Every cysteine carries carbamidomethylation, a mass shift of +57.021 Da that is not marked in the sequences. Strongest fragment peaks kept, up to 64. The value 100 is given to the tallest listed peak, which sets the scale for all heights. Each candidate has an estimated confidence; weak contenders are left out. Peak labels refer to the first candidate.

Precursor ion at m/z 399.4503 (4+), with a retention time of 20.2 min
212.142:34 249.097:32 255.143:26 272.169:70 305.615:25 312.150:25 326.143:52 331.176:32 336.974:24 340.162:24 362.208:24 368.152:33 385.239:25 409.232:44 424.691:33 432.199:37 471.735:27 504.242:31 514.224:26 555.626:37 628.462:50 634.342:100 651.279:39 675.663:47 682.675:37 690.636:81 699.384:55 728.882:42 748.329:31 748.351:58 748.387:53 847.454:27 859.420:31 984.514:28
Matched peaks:
272.17	y2
409.23	y3
634.34	y5
748.39	y6
847.45	y7
984.51	y8
748.33	b7
255.14	y2-17
340.16	NPQ internal
514.22	PSSNQ internal
Best match: PPSSNQHVNPQHPR, probability 0.90
Mods: none
Molecular formula: C67H103N25O21
Theoretical neutral mass: 1593.7760 Da
Precursor error: -2.5 ppm
Cleavages seen: 6 of 13
Cleavage: one end was not made by the enzyme
Order not shown by the fragments: P1-Q6, P10-Q11, P13-R14

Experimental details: organism=Arabidopsis thaliana. Experimental condition: extract: IgG bead affinity purification, in-gel tryptic digest. Protein digestion was performed with trypsin. The instrument used was maXis.